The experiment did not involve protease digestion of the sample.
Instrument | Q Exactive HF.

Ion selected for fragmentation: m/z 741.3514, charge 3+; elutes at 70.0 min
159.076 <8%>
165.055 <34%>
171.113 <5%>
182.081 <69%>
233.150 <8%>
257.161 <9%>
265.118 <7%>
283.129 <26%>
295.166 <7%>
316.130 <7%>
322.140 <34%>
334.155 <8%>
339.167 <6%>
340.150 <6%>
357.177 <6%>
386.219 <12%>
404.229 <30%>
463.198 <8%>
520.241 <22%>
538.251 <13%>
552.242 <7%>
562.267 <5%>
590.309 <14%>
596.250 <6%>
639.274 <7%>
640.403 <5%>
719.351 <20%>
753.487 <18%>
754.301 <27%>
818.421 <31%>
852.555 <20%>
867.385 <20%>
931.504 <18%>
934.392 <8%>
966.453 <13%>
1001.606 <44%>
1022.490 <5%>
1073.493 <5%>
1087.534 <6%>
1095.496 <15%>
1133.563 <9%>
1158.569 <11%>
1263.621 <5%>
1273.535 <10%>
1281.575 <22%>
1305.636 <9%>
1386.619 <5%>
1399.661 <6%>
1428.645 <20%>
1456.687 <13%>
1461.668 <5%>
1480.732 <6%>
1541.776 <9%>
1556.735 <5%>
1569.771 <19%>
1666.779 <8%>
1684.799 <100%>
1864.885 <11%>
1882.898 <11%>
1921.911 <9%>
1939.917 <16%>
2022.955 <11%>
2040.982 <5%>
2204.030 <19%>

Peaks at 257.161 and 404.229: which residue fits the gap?
The spacing comes out at 147.068. That corresponds to phenylalanine (F), residue mass 147.068.

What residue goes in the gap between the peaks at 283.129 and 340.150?
Taking the difference yields 57.021, in agreement with glycine (G), residue mass 57.021.

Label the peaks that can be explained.
182.081 is y1 +Y, 283.129 is y2 +T, 340.150 is y3 +G, 538.251 is y5 +PT, 257.161 is b3 +GAK, 404.229 is b4 +F, 590.309 is b5 +W, 719.351 is b6 +E, 818.421 is b7 +V, 931.504 is b8 +I, 1133.563 is b10 +SD, 1399.661 is b12 +EH, 1456.687 is b13 +G, 1569.771 is b14 +I, 1684.799 is b15 +D, 1882.898 is b17 +PT, 1939.917 is b18 +G, 2040.982 is b19 +T, 265.118 is y2-H2O, 322.140 is y3-H2O, 520.241 is y5-H2O, 1273.535 is y12-H2O, 1386.619 is y13-H2O, 386.219 is b4-H2O, 1666.779 is b15-H2O, 1864.885 is b17-H2O, 1921.911 is b18-H2O, 2022.955 is b19-H2O, 1541.776 is a14, 159.076 is internal TG, 171.113 is internal GI, 316.130 is internal WE, 334.155 is internal FW, 357.177 is internal PTGT, 463.198 is internal FWE, 562.267 is internal FWEV

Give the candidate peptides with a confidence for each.
GAKFWEVISDEHGIDPTGTY 99%

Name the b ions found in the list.
b3, b4, b5, b6, b7, b8, b10, b12, b13, b14, b15, b17, b18 and b19.

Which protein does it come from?
Tubulin beta-4A chain (TUBB4A, P04350, Homo sapiens), residues 17 to 36 (not unique: other genes encoding it, 2).

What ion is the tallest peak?
m/z 1684.799 is assigned as b15, that is, the first 15 residues (GAKFWEVISDEHGID), charge 1+.